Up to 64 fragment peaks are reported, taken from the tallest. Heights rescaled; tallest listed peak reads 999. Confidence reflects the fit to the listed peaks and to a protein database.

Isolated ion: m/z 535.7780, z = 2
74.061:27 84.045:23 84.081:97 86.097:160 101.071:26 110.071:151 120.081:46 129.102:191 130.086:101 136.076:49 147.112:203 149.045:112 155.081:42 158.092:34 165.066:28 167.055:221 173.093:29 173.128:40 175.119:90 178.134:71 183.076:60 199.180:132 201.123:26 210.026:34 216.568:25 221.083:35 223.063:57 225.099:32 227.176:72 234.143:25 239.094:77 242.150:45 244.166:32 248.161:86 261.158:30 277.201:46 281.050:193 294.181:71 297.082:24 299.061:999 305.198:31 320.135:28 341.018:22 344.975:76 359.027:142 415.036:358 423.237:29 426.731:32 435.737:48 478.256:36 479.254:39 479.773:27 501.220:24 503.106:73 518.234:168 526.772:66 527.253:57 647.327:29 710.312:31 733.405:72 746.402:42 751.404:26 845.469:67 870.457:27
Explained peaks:
| m/z | ion |
|---|---|
| 74.061 | Imm-T |
| 84.081 | Imm-K-NH3 |
| 86.097 | Imm-L/I |
| 110.071 | Imm-H |
| 129.102 | y1-H2O |
| 130.086 | y1-NH3 |
| 147.112 | y1 |
| 173.093 | a2 |
| 183.076 | b2-H2O |
| 248.161 | y2 |
| 320.135 | b3-H2O |
| 426.731 | y8-H2O^2 |
| 435.737 | y8^2 |
| 479.254 | y9^2 |
| 526.772 | precursor-H2O^2 |
| 710.312 | b7 |
| 733.405 | y7 |
| 870.457 | y8 |
Peptide matches:
1. [Acetyl]-ASHSAVDITK, probability 0.85
Elemental formula: C45H75N13O17 | Calculated mass: 1069.5404 Da | Explained intensity: 27% | Bond coverage: 6 of 9 | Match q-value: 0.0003 | Measured neutral mass: 1069.541 Da

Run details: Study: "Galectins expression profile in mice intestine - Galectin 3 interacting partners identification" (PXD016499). The sample originates from Mus musculus. Conditions of this sample: strain: C57BL/6; material: jejunum enterocytes. The proteins were cleaved with trypsin. Ions fragmented via HCD.